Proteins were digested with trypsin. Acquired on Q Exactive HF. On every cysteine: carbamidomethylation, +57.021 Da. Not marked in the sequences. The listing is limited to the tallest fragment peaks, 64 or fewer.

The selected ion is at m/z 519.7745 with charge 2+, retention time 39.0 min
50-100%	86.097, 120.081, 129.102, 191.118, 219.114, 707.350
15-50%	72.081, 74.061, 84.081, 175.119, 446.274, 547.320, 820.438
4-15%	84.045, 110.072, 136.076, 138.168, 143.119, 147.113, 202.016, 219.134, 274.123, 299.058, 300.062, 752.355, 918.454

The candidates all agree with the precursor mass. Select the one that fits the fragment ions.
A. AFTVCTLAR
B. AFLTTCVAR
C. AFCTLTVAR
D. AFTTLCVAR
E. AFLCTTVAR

Candidate E. The b and y ions that match come to 3 for A, 4 for B, 4 for C, 3 for D and 6 for E.

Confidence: 99%
Peak identities:
72.081 imm. V
74.061 imm. T
86.097 imm. L/I
120.081 imm. F
175.119 y1
191.118 a2
219.114 b2
274.123 int LC
446.274 y4
547.320 y5
707.350 y6
820.438 y7